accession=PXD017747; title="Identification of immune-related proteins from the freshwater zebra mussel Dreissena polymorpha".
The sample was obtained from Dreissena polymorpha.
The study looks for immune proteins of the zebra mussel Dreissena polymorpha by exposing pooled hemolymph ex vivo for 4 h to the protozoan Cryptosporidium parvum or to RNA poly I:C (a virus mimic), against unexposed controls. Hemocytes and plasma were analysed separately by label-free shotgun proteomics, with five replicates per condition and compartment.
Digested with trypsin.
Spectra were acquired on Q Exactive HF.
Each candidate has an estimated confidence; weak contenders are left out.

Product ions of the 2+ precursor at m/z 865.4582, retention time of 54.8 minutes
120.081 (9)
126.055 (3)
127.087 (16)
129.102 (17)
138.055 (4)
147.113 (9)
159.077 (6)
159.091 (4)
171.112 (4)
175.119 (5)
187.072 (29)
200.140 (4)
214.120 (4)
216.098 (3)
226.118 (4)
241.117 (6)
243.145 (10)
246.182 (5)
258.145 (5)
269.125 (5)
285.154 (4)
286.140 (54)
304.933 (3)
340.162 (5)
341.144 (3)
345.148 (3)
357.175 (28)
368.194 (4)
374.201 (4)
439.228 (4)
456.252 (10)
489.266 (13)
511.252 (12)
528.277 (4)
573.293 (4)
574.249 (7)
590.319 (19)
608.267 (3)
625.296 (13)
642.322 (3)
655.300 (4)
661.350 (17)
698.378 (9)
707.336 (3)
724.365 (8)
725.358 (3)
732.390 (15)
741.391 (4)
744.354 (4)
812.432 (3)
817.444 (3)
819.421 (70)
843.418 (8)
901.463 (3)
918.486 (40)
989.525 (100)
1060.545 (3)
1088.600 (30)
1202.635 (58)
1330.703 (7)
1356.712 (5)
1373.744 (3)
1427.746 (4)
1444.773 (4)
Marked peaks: 147.113 (y_1+ +K); 246.182 (y_2+ +V); 489.266 (y_4+ +NE); 590.319 (y_5+ +T); 661.350 (y_6+ +A); 732.390 (y_7+ +A); 819.421 (y_8+ +S); 918.486 (y_9+ +V); 989.525 (y_10+ +A); 1088.600 (y_11+ +V); 1202.635 (y_12+ +N); 1373.744 (y_13+ +K[+43.0058]); 1444.773 (y_14+ +A); 187.072 (b_2+ +DA); 286.140 (b_3+ +V); 357.175 (b_4+ +A); 528.277 (b_5+ +K[+43.0058]); 642.322 (b_6+ +N); 741.391 (b_7+ +V); 812.432 (b_8+ +A); 456.252 (b_9++ +V); 129.102 (y_1-H2O+); 573.293 (y_5-NH3+); 901.463 (y_9-NH3+); 1356.712 (y_13-NH3+); 1427.746 (y_14-NH3+); 511.252 (b_5-NH3+); 625.296 (b_6-NH3+); 724.365 (b_7-NH3+); 159.077 (a_2+); 258.145 (a_3+); 171.112 (AV internal); 214.120 (NV internal); 216.098 (TN internal); 243.145 (AK[+43.0058] internal); 285.154 (NVA internal)
Rank 1: DAVAK[+43.0058]NVAVSAATNEVK
Chance of being right: 0.90
Modified residues: carbamylation on K5; Share of listed intensity explained: 82%; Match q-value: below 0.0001; Observed mass: 1728.902 Da